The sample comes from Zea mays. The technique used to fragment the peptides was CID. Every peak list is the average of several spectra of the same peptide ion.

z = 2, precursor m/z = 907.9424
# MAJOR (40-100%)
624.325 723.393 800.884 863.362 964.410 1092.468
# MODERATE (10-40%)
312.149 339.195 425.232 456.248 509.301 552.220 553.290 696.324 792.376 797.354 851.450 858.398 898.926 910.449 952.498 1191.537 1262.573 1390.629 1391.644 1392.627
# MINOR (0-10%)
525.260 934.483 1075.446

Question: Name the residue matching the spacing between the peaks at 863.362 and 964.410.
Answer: The spacing comes out at 101.048. That corresponds to threonine (T), residue mass 101.048.

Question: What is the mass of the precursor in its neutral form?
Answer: 1813.870 Da; that is (m/z − 1.00728) times 2.

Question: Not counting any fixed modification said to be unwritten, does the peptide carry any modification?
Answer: The answer is no.

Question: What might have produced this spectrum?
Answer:
- VDPLQAVQTPVDDMMR | almost certain, 99%

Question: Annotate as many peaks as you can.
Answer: 800.884 y14++ | 624.325 b6 | 863.362 y7 | 723.393 b7 | 1092.468 y9 | 964.410 y8 | 553.290 b5 | 952.498 b9 | 851.450 b8 | 1191.537 y10 | 1262.573 y11 | 339.195 int. PLQ | 898.926 precursor-H2O++ | 509.301 int. PLQAV | 312.149 b3 | 1392.627 y12 13C2 | 425.232 b4 | 792.376 y14-NH3++ | 1391.644 y12 13C | 858.398 y15++ | 552.220 y4 | 1390.629 y12 | 934.483 b9-H2O | 1075.446 y9-NH3

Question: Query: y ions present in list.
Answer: y4, y7, y8, y9, y10, y11, y12, y14 and y15.